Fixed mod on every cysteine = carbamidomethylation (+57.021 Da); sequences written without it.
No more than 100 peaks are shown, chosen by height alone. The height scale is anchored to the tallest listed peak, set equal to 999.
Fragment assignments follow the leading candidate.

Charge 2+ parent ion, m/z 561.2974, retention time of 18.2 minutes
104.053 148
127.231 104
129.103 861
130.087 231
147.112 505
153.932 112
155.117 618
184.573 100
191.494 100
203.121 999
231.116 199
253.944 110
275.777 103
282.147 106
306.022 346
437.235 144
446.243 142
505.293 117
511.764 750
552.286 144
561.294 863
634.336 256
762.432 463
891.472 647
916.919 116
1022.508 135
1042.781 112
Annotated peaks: 147.112 -> y1 +K; 505.293 -> y4 +TEK; 634.336 -> y5 +E; 762.432 -> y6 +K; 891.472 -> y7 +E; 446.243 -> y7^2+; 1022.508 -> y8 +M; 511.764 -> y8^2+; 231.116 -> b2 +VM; 129.103 -> y1-18; 130.087 -> y1-17; 437.235 -> y7-18^2+; 203.121 -> a2; 552.286 -> precursor-18^2+; 561.294 -> precursor^2+; 104.053 -> immonium M
Likeliest peptide: VMEKETEKK (very high)
Modifications: none | Molecular formula: C47H84N12O17S | Calculated monoisotopic mass: 1120.5798 Da | Error: +0.4 ppm | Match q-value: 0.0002 | Observed mass: 1120.580 Da | Order not fixed by the main ion series: T6-K8

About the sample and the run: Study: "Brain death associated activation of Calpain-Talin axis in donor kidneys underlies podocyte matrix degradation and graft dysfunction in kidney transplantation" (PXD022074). Organism of origin: Homo sapiens. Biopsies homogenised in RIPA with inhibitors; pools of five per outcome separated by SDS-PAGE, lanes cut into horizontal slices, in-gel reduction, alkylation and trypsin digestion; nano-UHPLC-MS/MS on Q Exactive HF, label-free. Recorded for this sample: run type: fraction series; material: kidney cortex biopsy, pooled; fraction: gel slice 15. Proteolysis was carried out with trypsin. MS instrument: Q Exactive HF.